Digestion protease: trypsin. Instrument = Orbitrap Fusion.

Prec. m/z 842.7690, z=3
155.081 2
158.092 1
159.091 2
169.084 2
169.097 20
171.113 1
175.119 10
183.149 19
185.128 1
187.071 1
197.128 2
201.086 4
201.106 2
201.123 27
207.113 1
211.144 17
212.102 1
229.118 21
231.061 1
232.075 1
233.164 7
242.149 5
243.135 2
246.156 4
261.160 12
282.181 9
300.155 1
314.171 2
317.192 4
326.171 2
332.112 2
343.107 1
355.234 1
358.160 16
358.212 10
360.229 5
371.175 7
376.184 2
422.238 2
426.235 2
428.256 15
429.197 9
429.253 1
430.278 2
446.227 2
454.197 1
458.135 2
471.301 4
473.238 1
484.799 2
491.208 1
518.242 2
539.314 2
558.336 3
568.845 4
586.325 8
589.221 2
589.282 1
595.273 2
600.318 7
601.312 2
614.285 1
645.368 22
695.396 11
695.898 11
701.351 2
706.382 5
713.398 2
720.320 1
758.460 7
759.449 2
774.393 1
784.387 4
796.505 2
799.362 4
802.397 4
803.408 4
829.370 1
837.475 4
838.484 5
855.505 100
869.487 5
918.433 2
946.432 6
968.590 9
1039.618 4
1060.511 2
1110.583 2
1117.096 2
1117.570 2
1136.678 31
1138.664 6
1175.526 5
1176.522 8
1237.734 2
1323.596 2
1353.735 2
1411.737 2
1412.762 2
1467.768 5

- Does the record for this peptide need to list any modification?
  Reportable modification: yes; carbamidomethylation on C5.

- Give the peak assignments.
  175.119 [y1 +R], 246.156 [y2 +A], 317.192 [y3 +A], 430.278 [y4 +L], 558.336 [y5 +Q], 645.368 [y6 +S], 758.460 [y7 +I], 855.505 [y8 +P], 428.256 [y8(2+)], 968.590 [y9 +L], 484.799 [y9(2+)], 1039.618 [y10 +A], 1136.678 [y11 +P], 568.845 [y11(2+)], 1237.734 [y12 +T], 1467.768 [y14 +DD], 229.118 [b2 +DL], 358.160 [b3 +E], 429.197 [b4 +A], 589.221 [b5 +C[Carbamidomethyl]], 799.362 [b7 +PL], 946.432 [b8 +F], 158.092 [y1-NH3], 838.484 [y8-NH3], 201.123 [a2], 918.433 [a8], 169.097 [PA internal], 183.149 [PL-CO internal], 185.128 [AL internal], 201.086 [EA internal], 211.144 [PL internal], 231.061 [DD internal], 232.075 [AC[Carbamidomethyl] internal], 233.164 [LF-CO internal], 242.149 [QL internal], 243.135 [LE internal], 261.160 [LF internal], 282.181 [PAL internal], 314.171 [LEA internal], 358.212 [PLF internal], 371.175 [C[Carbamidomethyl]PL internal], 376.184 [FID internal], 426.235 [PISQ internal], 518.242 [C[Carbamidomethyl]PLF internal], 539.314 [PISQL internal], 586.325 [PLFID internal], 701.351 [PLFIDD internal]

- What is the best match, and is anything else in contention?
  {"DLEAC[Carbamidomethyl]PLFIDDTPALPISQLAAR": 0.99}

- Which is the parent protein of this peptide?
  Replicative DNA helicase (dnaB, Q5LQ41, Ruegeria pomeroyi), residues 309 to 331.

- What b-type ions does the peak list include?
  b2, b3, b4, b5, b7 and b8.